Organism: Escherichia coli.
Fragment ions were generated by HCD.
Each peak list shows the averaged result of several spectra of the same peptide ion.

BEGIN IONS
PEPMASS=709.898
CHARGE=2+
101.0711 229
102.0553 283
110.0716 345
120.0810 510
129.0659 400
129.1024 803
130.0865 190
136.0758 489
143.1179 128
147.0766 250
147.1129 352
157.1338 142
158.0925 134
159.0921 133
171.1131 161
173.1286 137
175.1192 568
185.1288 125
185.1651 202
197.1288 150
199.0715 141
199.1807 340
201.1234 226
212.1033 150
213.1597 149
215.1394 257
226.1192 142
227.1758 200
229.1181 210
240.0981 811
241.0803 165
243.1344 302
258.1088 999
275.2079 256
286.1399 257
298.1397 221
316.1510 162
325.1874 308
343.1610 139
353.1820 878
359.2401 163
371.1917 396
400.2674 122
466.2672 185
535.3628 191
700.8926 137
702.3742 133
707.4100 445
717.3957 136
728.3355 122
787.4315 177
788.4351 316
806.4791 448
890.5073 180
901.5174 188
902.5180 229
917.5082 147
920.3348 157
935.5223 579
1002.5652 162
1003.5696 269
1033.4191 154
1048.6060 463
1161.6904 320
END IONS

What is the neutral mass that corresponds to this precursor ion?
1417.781 Da = 2 × (m/z − 1.00728).

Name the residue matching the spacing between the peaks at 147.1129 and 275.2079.
A residue mass of 128.0950, that of lysine (K), matches the observed gap of 128.0950.

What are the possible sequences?
EQLLEVGDFLKK [0.99]

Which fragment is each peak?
[(258.1088, "b2"), (353.1820, "b3-H2O"), (240.0981, "b2-H2O"), (129.1024, "y1-H2O"), (935.5223, "y8"), (120.0810, "Imm-F"), (1048.6060, "y9"), (806.4791, "y7"), (707.4100, "y6"), (371.1917, "b3"), (147.1129, "y1"), (199.1807, "internal LL-CO"), (1161.6904, "y10"), (243.1344, "internal LE"), (102.0553, "a1"), (215.1394, "internal LE-CO"), (286.1399, "internal EVG"), (275.2079, "y2"), (101.0711, "Imm-Q"), (201.1234, "internal EV-CO"), (229.1181, "internal EV"), (227.1758, "internal LL"), (535.3628, "y4"), (130.0865, "y1-NH3"), (466.2672, "b4-H2O"), (241.0803, "b2-NH3"), (917.5082, "y8-H2O"), (700.8926, "parent-H2O++")]

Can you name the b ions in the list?
b2 and b3.

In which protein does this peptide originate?
NADH-quinone oxidoreductase subunit C/D (nuoC, P33599), residues 51 to 62.

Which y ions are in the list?
y1, y2, y4, y6, y7, y8, y9 and y10.

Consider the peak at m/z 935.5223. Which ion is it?
For m/z 935.5223, the assignment is y8: the last 8 residues (EVGDFLKK), charge 1+.